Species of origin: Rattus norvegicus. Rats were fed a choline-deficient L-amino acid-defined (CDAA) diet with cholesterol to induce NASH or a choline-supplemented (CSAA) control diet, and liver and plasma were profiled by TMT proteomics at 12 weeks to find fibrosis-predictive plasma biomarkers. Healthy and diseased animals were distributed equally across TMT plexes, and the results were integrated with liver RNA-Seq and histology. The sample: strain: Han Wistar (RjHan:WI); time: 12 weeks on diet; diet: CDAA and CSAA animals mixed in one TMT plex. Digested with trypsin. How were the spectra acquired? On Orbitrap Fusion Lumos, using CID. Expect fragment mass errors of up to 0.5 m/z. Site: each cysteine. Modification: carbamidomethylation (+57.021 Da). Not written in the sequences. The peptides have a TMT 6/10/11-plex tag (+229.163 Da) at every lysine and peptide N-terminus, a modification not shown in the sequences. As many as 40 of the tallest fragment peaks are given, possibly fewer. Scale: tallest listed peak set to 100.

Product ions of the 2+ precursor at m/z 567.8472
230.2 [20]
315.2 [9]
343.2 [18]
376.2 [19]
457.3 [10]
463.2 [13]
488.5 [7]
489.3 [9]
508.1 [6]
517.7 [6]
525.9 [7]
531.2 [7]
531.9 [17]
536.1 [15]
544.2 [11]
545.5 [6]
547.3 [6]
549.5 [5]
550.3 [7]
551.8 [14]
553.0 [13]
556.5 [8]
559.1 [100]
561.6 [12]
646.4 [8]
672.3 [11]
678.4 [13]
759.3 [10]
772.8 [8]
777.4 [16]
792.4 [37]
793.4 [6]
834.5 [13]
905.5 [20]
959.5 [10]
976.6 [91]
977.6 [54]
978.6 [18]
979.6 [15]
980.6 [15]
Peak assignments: y1 = 376.2 | y2 = 489.3 | prec-H2O++ = 559.1 | b5 = 646.4 | y4-H2O = 672.3 | b6 = 759.3 | y5 = 777.4 | y6 = 834.5
Proposed sequence: AGSSNLK
Confidence in the match: confident, 98%
Formula: C43[13C]8H89N11[15N]2O15
Monoisotopic mass: 1133.6810 Da
Matched intensity: 27%
Backbone bonds with an ion: 4 of 6
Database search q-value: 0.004
Source protein: Aldehyde dehydrogenase, mitochondrial (Aldh2, P11884)
Residues: 276-282
Organism: Rattus norvegicus
Observed mass: 1133.680 Da
Peptide ends: one end was not made by the enzyme